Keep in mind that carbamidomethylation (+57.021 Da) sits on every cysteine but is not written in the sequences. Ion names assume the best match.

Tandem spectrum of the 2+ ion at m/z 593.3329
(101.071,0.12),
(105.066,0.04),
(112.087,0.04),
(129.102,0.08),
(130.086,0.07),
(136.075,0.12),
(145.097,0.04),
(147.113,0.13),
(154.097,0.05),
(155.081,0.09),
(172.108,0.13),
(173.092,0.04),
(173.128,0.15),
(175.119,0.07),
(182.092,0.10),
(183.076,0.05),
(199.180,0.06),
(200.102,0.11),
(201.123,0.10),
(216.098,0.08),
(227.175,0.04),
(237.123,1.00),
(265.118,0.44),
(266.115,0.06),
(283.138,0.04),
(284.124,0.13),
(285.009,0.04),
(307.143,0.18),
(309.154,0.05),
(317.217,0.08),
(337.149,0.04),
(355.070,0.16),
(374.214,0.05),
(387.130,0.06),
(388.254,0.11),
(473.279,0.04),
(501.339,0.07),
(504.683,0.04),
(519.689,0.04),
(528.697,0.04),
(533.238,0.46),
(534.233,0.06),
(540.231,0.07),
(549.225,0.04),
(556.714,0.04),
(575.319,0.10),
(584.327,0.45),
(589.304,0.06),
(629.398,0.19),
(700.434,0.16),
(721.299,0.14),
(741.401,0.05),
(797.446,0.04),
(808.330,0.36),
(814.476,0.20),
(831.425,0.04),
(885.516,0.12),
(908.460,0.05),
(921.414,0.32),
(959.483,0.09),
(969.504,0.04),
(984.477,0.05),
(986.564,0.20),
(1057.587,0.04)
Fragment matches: 147.113 y1, 317.217 y3, 388.254 y4, 501.339 y5, 629.398 y7, 700.434 y8, 814.476 y9, 885.516 y10, 986.564 y11, 200.102 b2, 129.102 y1-H2O, 130.086 y1-NH3, 797.446 y9-NH3, 182.092 b2-H2O, 183.076 b2-NH3, 283.138 b3-H2O, 284.124 b3-NH3, 908.460 b11-H2O, 101.071 a1, 172.108 a2, 584.327 precursor-H2O^2+
Top hit: QATANAGALAGLK (high)
Calculated monoisotopic mass: 1184.6513 Da
Mass error: -0.1 ppm
Observed mass: 1184.651 Da
Order not fixed by the main ion series: Q1-A2, G7-A8, G11-L12

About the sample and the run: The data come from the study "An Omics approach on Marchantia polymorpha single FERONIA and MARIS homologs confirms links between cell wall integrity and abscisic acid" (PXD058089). The sample was obtained from Marchantia polymorpha. Experimental condition: run type: fraction series; material: thallus with rhizoids; pooled conditions: Tak-1, Tak-2, Mpfer-1, Mpmri-1; extract: strong cation exchange fractionation; fraction: SCX fraction 5. Proteolytic enzyme: trypsin. MS instrument: Q Exactive Plus | fragmentation: HCD.